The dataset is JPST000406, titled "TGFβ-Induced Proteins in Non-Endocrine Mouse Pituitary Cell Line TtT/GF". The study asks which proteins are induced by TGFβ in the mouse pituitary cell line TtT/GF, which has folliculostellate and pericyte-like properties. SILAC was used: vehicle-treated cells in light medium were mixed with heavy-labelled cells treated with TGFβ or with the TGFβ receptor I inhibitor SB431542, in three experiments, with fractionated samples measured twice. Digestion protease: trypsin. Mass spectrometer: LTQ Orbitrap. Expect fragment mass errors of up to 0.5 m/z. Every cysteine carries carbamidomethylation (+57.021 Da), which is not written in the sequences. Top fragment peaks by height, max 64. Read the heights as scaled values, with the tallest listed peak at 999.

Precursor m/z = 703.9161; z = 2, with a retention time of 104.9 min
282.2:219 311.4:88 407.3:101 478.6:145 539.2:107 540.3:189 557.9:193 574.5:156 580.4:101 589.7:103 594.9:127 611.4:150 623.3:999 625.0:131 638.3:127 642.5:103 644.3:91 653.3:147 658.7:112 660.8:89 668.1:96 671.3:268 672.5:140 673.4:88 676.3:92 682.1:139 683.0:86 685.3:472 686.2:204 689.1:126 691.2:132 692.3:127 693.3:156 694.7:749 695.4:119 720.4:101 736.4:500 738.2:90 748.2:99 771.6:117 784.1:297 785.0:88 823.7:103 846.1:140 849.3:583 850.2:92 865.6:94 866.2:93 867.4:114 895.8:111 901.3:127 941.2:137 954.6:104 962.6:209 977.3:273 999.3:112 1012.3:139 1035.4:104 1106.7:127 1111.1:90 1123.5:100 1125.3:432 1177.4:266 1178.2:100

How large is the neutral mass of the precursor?
The value is 1405.818 Da, the product of (m/z − 1.00728) and 2.

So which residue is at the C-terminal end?
Residue: arginine (R).

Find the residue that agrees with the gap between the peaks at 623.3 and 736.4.
Subtraction gives 113.1, which matches the residue mass of leucine or isoleucine (L/I) (113.1).

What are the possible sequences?
LSDEILIDILTR(+6), probability 99%

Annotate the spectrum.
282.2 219 y2
311.4 88 ?
407.3 101 ?
478.6 145 ?
539.2 107 ?
540.3 189 ?
557.9 193 ?
574.5 156 ?
580.4 101 ?
589.7 103 ?
594.9 127 ?
611.4 150 ?
623.3 999 y5
625.0 131 ?
638.3 127 ?
642.5 103 ?
644.3 91 ?
653.3 147 ?
658.7 112 ?
660.8 89 ?
668.1 96 ?
671.3 268 b6
672.5 140 ?
673.4 88 ?
676.3 92 ?
682.1 139 ?
683.0 86 ?
685.3 472 ?
686.2 204 ?
689.1 126 ?
691.2 132 ?
692.3 127 ?
693.3 156 ?
694.7 749 prec-H2O^2
695.4 119 ?
720.4 101 ?
736.4 500 y6
738.2 90 ?
748.2 99 ?
771.6 117 ?
784.1 297 b7
785.0 88 b7 13C
823.7 103 ?
846.1 140 ?
849.3 583 y7
850.2 92 y7 13C
865.6 94 ?
866.2 93 ?
867.4 114 ?
895.8 111 ?
901.3 127 ?
941.2 137 ?
954.6 104 ?
962.6 209 y8
977.3 273 ?
999.3 112 ?
1012.3 139 b9
1035.4 104 ?
1106.7 127 ?
1111.1 90 ?
1123.5 100 ?
1125.3 432 b10
1177.4 266 ?
1178.2 100 ?

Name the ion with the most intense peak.
What appears at m/z 623.3 is y5, namely the last 5 residues (DILTR), charge 1+.

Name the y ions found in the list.
y2, y5, y6, y7 and y8.

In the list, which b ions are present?
b6, b7, b9 and b10.